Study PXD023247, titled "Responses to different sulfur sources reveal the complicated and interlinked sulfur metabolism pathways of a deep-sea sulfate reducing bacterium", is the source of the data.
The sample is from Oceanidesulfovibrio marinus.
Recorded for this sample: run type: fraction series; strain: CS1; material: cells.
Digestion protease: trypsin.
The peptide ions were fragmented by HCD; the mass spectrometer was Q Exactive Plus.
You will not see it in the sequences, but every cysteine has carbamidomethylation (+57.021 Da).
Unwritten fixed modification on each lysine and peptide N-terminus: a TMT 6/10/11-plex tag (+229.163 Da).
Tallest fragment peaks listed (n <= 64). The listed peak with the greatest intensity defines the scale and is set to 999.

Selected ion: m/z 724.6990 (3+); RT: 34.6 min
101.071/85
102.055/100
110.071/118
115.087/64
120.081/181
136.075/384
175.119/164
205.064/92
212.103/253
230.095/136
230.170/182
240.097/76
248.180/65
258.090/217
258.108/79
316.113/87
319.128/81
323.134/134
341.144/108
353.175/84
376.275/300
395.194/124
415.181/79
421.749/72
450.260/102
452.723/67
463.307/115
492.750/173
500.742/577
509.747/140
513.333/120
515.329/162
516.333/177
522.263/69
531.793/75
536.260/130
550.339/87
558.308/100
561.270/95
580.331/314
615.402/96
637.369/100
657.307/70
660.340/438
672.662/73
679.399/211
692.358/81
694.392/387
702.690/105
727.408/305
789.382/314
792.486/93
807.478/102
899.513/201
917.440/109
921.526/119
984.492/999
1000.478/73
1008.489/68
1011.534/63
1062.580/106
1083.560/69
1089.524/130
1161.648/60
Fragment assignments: 101.071 is imm(Q), 102.055 is imm(E), 175.119 is y1, 230.170 is tag ion, 492.750 is y9^2, 515.329 is y5, 561.270 is b3, 660.340 is b4, 692.358 is y13^2, 727.408 is y7, 789.382 is b5, 917.440 is b6, 984.492 is y9, 1000.478 is b7-H2O, 1083.560 is y10, 1089.524 is b8
Putative IDs: {"DDTVEQTAVPCPDLAGVR": "confident"}
Chemical formula: C88[13C]4H151N24[15N]O33S
Monoisotopic mass: 2171.0731 Da
Error: +0.9 ppm
Matched intensity: 34%
Bonds covered: 9 of 17
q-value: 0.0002
Measured neutral mass: 2171.075 Da
Order not shown by the fragments: D1-T3, T7-A8, P10-C11, P12-D13, L14-V17